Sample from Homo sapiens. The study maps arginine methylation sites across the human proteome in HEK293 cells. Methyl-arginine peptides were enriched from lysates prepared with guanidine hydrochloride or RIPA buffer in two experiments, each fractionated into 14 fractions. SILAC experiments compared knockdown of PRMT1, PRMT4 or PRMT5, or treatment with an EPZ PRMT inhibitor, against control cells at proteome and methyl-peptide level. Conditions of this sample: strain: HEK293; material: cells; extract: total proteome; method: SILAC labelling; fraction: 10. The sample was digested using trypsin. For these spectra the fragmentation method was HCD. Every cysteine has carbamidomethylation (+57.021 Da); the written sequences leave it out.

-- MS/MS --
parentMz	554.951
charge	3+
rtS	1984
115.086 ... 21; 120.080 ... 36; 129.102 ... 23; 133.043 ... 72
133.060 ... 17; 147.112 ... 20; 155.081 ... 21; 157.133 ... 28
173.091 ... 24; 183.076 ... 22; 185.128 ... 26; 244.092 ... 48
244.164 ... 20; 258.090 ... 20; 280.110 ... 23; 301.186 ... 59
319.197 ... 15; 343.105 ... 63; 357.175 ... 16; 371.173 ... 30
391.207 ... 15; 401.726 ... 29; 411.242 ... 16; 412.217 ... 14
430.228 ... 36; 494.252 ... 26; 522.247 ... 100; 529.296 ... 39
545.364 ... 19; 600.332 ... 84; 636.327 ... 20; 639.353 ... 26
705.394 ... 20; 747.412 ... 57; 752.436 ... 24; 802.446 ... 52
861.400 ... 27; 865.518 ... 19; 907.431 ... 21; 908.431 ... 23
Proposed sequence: ARYMPQNPCIIATK, probability 0.99
Mods: only the fixed ones | Protein's organism: Homo sapiens | Neutral mass: 1661.831 Da
Fragment annotation: 129.10 is y1-H2O; 133.04 is immonium C(cam); 147.11 is y1; 301.19 is y3-H2O; 319.20 is y3; 371.17 is PCI internal; 391.21 is b3; 401.73 is y7^2+; 494.25 is a4; 522.25 is b4; 545.36 is y5; 705.39 is y6; 802.45 is y7; 861.40 is b7